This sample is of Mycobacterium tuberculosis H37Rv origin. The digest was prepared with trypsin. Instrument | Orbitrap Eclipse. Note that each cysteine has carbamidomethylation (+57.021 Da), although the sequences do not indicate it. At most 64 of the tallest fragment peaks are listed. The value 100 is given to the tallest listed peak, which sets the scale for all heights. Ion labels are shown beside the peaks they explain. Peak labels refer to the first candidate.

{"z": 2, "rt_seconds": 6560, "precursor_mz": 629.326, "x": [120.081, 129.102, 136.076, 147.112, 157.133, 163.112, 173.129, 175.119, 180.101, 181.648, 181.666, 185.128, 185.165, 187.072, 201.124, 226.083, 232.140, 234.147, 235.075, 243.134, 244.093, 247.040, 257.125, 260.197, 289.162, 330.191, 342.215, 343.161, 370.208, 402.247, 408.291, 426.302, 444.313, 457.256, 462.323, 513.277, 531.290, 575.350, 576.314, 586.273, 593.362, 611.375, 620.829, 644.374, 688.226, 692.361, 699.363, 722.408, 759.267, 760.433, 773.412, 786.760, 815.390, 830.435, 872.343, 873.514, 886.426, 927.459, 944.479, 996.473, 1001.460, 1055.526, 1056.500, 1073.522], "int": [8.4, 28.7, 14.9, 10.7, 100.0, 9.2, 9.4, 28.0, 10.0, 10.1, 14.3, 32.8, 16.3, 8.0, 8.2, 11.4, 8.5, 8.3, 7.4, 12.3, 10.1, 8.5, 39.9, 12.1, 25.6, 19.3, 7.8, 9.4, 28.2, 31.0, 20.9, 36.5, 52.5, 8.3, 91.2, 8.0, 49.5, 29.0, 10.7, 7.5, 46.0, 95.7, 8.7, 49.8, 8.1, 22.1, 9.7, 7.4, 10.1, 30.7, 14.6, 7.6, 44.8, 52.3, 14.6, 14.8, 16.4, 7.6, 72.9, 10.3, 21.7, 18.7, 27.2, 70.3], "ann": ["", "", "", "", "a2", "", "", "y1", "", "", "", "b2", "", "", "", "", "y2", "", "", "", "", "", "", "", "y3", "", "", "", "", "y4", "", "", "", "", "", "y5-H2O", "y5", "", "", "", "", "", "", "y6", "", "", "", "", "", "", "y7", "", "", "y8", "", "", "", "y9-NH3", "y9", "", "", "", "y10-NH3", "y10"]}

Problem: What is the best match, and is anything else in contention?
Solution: AIENGEIEIGGR (prob. 0.99)

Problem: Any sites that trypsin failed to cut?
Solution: No.

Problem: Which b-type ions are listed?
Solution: b2.

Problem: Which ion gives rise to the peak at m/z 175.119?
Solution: The m/z 175.119 peak is y1, meaning the last residue (R), charge 1+.

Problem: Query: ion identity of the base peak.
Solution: The ion a2 accounts for m/z 157.133: the first 2 residues (AI), charge 1+, minus CO.